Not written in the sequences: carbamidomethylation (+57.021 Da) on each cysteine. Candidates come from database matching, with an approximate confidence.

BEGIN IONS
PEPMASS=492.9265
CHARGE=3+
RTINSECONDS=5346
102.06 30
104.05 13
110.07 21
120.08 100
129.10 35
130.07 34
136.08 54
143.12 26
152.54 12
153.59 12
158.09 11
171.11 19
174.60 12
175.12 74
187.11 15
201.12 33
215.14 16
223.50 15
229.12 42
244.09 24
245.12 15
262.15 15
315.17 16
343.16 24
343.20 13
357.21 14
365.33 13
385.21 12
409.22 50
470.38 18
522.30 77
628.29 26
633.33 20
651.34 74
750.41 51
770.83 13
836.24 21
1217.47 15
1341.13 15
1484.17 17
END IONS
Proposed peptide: VAGDVEGVVELFSR 0.99
Precursor mass error: -2.9 ppm | Backbone bonds with an ion: 9 of 13 | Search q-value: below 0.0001 | Order not fixed by the main ion series: V1-A2, G3-D4, V5-G7
Assigned peaks: 175.12 y_1+, 262.15 y_2+, 409.22 y_3+, 522.30 y_4+, 651.34 y_5+, 750.41 y_6+, 171.11 b_2+, 343.16 b_4+, 628.29 b_7+, 158.09 y_1-NH3+, 245.12 y_2-NH3+, 633.33 y_5-H2O+, 143.12 a_2+, 315.17 a_4+, 201.12 internal VE-CO, 229.12 internal VE, 244.09 internal AGD, 385.21 internal VEGV, 102.06 Imm-E, 120.08 Imm-F

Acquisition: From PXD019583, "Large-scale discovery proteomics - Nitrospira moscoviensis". The sample was obtained from Nitrospira moscoviensis. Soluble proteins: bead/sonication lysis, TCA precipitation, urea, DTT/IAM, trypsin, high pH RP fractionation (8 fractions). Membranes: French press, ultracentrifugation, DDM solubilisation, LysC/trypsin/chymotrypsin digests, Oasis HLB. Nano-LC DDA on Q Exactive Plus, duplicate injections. The sample: run type: fraction series; strain: M-1; genome: NZ_CP011801.1; material: cells; medium: NOB mineral salts medium with nitrite; setting: membrane bioreactor, steady state; extract: soluble protein fraction, high pH reversed-phase fractionated; fraction: high pH fraction 6. The digest was prepared with trypsin.